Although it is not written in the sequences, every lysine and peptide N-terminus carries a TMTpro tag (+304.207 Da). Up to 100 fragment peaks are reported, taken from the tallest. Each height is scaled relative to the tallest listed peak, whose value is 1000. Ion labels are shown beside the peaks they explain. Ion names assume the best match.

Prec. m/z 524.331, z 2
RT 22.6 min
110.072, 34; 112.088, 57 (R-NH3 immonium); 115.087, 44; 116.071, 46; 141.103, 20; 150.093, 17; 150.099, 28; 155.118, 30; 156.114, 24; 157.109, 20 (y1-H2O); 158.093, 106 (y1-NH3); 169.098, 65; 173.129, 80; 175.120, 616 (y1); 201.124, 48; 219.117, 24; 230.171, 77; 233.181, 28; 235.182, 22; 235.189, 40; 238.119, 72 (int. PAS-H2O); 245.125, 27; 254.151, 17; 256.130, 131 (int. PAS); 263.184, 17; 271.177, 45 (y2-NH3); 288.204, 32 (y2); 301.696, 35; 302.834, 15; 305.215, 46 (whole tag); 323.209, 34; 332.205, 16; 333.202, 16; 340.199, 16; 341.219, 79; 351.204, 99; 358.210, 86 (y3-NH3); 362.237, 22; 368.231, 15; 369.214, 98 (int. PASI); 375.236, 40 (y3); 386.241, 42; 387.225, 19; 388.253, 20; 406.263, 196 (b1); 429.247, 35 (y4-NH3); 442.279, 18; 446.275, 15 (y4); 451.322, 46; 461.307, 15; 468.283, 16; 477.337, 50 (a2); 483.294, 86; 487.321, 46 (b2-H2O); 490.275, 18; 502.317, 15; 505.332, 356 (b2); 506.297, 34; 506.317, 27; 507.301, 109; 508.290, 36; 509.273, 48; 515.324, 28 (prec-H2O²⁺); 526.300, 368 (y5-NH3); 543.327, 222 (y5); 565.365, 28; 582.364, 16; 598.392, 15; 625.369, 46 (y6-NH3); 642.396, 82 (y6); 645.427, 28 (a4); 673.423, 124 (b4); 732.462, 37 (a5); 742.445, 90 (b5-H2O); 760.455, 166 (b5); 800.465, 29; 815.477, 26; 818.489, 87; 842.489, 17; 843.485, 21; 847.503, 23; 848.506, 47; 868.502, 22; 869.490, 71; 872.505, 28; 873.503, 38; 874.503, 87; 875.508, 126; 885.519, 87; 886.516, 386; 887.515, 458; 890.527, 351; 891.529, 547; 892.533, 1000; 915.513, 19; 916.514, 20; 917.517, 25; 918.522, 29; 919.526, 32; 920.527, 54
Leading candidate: TVPASIR
Conf.: 99%
Chemical formula: C40[13C]7H83N11[15N]2O13 | Matched intensity: 38% | Precursor neutral mass: 1046.647 Da

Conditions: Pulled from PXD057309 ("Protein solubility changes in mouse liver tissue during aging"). The sample material stems from Mus musculus. Sample details: run type: fraction series; material: liver; fraction: 31. The protease used was trypsin. Note that the data were acquired on Orbitrap Exploris 480 with HCD fragmentation.